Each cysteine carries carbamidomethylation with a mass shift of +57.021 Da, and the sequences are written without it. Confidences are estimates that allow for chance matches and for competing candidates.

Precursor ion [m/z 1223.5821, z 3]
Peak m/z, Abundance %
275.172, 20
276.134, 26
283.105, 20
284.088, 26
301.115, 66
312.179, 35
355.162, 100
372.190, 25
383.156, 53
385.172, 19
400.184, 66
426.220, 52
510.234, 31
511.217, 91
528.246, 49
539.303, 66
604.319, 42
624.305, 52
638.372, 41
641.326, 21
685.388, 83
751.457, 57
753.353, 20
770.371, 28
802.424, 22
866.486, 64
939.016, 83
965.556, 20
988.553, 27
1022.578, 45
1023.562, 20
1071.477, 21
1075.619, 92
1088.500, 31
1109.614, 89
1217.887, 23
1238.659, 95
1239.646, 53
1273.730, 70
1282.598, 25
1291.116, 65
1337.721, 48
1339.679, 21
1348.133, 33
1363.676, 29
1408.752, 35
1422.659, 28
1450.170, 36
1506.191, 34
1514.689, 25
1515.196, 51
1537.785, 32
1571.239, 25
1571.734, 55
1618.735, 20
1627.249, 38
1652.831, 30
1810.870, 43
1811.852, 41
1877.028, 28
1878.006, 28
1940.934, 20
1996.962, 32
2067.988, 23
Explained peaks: 312.179 is y2; 426.220 is y3; 539.303 is y4; 638.372 is y5; 751.457 is y6; 866.486 is y7; 965.556 is y8; 1022.578 is y9; 1109.614 is y10; 1238.659 is y11; 1337.721 is y12; 1408.752 is y13; 1537.785 is y14; 1652.831 is y15; 1810.870 is y17; 1996.962 is y19; 2067.988 is y20; 1291.116 is y25^2; 1348.133 is y26^2; 1450.170 is y28^2; 1514.689 is y29^2; 1571.239 is y30^2; 301.115 is b3; 400.184 is b4; 528.246 is b5; 641.326 is b6; 770.371 is b7; 1088.500 is b10; 1282.598 is y25-NH3^2; 1506.191 is y29-NH3^2; 283.105 is b3-H2O; 284.088 is b3-NH3; 383.156 is b4-NH3; 510.234 is b5-H2O; 511.217 is b5-NH3; 624.305 is b6-NH3; 753.353 is b7-NH3; 1071.477 is b10-NH3; 372.190 is a4; 1217.887 is parent-NH3^3; 385.172 is internal PSAE; 1515.196 is y29^2 13C; 1571.734 is y30^2 13C
Peptide: QGDVQIEGFNPSAEEAGEGTDEAVESGVDIVLNHR, 0.99
Calculated mass: 3667.6874 Da | Precursor error: +10.1 ppm | Intensity explained: 67% | Bonds covered: 24 of 34 | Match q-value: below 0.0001 | Order not shown by the fragments: Q1-D3, G8-F9, P11-E15, G17-E18, G19-T20, H34-R35

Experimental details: Proteolysis: trypsin. The mass spectrometer used for acquisition was Q Exactive HF.